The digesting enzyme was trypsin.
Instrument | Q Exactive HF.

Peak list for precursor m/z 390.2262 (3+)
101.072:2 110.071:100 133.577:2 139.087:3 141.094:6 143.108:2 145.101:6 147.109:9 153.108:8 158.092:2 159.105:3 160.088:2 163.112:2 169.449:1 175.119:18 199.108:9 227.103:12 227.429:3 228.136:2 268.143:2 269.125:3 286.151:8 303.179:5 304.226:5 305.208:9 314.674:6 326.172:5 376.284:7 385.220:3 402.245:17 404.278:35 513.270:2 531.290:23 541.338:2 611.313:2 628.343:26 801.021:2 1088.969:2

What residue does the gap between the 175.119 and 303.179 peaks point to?
The distance between the peaks is 128.060, which fits the residue mass of glutamine (Q), 128.059.

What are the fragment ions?
110.071 (Imm-H), 404.278 (b1), 628.343 (y5), 531.290 (y4), 175.119 (y1), 402.245 (y3), 227.103 (int PE), 199.108 (int PE-CO), 286.151 (y2-NH3), 376.284 (a1), 314.674 (y5++), 326.172 (int PEV), 303.179 (y2), 385.220 (y3-NH3), 101.072 (Imm-Q), 228.136 (int VQ), 513.270 (y4-H2O), 541.338 (b2), 158.092 (y1-NH3), 611.313 (y5-NH3)

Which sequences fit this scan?
1) (+304.21)-VHPEVQR | confident, 99%

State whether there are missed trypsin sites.
It has none.

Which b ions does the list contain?
b1 and b2.

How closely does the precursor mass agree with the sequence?
Error in ppm: -8.5 (calculated m/z 390.2295).